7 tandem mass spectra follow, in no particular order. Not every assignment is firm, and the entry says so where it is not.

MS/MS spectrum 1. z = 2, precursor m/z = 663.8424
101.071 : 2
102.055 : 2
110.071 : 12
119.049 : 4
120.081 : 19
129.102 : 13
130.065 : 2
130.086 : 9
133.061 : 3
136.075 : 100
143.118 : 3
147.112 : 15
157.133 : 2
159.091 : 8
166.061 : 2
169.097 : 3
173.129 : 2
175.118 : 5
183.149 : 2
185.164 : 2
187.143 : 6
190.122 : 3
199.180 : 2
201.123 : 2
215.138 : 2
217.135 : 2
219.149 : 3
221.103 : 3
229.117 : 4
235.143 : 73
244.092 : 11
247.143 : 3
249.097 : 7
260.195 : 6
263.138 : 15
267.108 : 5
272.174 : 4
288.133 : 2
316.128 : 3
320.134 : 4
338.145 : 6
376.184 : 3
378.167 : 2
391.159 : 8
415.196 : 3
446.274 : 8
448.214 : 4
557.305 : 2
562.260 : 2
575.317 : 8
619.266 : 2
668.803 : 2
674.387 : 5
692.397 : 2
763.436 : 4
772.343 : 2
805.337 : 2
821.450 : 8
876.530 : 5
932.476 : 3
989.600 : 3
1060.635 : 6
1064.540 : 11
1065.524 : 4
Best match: unidentified

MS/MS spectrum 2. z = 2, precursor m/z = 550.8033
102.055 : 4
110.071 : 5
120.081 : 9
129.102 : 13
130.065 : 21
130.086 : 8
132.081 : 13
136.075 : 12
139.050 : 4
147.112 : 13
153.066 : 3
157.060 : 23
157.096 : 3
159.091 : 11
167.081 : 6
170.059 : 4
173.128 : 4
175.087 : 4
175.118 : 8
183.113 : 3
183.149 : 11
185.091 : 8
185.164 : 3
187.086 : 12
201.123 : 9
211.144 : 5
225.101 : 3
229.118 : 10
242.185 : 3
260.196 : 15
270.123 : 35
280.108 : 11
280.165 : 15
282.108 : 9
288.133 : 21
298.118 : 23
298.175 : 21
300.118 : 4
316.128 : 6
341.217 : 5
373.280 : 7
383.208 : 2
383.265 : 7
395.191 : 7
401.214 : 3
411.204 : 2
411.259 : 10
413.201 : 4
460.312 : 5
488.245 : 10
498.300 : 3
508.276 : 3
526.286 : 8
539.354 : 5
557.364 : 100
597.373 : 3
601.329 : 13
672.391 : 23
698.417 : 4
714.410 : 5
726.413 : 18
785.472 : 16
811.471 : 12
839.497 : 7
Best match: no peptide assigned

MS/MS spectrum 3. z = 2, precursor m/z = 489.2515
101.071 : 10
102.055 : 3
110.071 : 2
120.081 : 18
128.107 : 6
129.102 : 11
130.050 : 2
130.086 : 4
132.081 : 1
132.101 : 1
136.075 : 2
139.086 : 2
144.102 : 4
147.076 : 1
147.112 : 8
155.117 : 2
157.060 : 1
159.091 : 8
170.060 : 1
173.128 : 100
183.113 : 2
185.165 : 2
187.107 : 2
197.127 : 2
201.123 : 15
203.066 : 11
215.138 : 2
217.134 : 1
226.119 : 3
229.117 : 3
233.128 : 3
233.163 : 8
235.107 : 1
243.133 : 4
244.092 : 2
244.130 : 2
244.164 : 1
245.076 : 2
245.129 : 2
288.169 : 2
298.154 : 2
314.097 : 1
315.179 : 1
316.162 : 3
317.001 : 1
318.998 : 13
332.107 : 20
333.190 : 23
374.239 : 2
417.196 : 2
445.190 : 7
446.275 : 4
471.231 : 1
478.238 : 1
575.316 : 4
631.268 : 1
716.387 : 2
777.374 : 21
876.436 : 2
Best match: TVSDEIWK
Certainty: good
Annotation: 173.13 a2+, 333.19 y2+, 777.37 y6+, 332.11 internal-SDE, 201.12 b2+, 129.10 y1-H2O+, 203.07 internal-SD, 147.11 y1+, 159.09 immonium W, 445.19 internal-SDEI, 243.13 internal-EI, 130.09 y1-NH3+, 575.32 y4+, 446.28 y3+, 316.16 y2-NH3+, 102.06 immonium E, 245.08 internal-DE, 183.11 b2-H2O+, 215.14 internal-EI-CO, 187.11 internal-VS, 876.44 y7+, 315.18 y2-H2O+, 314.10 internal-SDE-H2O

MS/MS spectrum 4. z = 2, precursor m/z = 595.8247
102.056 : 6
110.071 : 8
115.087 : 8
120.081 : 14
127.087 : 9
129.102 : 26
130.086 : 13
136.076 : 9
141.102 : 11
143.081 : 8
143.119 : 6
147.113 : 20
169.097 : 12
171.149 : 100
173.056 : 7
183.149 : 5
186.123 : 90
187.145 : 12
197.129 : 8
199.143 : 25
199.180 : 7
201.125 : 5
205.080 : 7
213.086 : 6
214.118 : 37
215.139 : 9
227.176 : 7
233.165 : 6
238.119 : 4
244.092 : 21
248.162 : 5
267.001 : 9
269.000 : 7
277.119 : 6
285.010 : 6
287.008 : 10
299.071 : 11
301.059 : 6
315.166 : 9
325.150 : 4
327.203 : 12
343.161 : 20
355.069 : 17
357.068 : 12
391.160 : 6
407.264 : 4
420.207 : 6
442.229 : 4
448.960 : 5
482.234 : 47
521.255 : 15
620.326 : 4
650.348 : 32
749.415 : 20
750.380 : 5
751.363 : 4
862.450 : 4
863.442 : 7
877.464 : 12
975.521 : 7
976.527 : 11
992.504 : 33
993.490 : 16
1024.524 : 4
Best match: not identified

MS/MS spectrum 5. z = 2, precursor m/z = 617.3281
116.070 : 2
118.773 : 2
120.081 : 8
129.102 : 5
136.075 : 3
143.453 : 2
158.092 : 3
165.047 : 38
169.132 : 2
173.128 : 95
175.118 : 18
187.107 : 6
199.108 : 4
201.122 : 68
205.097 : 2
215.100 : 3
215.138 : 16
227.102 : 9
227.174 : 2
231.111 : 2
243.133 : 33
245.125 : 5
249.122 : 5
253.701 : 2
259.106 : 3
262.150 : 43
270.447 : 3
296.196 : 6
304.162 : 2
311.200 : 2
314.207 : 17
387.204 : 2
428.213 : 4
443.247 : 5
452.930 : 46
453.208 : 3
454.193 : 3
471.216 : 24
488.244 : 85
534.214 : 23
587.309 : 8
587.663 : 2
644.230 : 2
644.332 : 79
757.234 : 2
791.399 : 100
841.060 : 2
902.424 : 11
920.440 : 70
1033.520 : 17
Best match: none found

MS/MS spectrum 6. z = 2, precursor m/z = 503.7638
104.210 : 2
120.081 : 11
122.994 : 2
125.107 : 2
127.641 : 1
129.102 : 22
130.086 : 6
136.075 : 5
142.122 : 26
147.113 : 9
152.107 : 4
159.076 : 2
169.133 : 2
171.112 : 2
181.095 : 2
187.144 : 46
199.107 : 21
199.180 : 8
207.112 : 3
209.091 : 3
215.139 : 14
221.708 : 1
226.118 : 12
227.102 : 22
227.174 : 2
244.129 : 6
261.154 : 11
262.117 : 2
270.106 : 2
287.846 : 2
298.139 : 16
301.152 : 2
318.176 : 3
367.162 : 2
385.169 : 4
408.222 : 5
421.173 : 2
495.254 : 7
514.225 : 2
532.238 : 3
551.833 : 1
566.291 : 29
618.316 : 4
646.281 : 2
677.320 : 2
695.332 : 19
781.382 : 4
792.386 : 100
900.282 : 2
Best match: no confident match

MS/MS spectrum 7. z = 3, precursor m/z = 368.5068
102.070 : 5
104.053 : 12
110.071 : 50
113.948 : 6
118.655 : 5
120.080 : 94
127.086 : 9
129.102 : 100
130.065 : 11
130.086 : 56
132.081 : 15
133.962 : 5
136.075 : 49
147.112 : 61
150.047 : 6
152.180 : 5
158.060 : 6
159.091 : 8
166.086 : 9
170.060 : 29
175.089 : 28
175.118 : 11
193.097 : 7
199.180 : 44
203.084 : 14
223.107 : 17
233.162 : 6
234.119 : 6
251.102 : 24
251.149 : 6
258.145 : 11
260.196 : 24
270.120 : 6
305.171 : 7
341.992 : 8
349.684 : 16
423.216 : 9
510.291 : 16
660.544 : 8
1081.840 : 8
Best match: unassigned

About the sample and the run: Organism of origin: Saccharomycopsis capsularis. Cleavage enzyme: trypsin. Instrument: Q Exactive. Multiply charged fragments may be listed at their singly charged m/z, since the data were charge-deconvoluted.